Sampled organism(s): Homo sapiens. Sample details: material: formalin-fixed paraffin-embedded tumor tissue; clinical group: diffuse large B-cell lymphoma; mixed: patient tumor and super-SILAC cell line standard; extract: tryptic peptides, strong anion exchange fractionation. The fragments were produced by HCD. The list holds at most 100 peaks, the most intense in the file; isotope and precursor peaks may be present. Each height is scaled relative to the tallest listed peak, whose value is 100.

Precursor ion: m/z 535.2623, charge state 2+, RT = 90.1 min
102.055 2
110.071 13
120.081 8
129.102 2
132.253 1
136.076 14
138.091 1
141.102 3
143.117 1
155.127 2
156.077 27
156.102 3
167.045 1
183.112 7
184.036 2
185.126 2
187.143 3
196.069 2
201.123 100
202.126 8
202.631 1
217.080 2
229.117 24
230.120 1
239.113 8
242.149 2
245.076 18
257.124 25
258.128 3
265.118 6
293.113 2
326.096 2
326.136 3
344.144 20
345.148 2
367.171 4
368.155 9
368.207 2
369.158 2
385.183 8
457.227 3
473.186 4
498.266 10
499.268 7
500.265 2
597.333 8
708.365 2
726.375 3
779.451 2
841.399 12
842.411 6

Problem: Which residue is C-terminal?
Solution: The residue is histidine (H).

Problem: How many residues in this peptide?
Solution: It contains 9 residues.

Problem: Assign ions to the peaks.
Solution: immonium E = 102.055; immonium H = 110.071; y1 = 156.077; a2 = 201.123; a2 isotope = 202.126; internal DE-CO = 217.080; b2 = 229.117; b2 isotope = 230.120; y2-H2O = 239.113; internal LQ = 242.149; internal DE = 245.076; y2 = 257.124; y2 isotope = 258.128; b3-H2O = 326.136; b3 = 344.144; b3 isotope = 345.148; y3-H2O = 367.171; y3-NH3 = 368.155; y3-NH3 isotope = 369.158; y3 = 385.183; internal LDEV = 457.227; b4 = 473.186; y4 = 498.266; y4 isotope = 499.268; y5 = 597.333; y6-H2O = 708.365; y6 = 726.375; y7 = 841.399

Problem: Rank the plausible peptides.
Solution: DLDEVLQTH
Certainty: 0.99

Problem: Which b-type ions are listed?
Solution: b2, b3 and b4.

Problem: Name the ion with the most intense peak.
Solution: The ion a2 accounts for m/z 201.123: the first 2 residues (DL), charge 1+, minus CO.

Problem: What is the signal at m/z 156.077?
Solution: Peak at m/z 156.077, assigned y1: the last residue (H), charge 1+.

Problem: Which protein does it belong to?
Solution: Ribosome maturation protein SBDS (SBDS, Q9Y3A5), residues 46 to 54.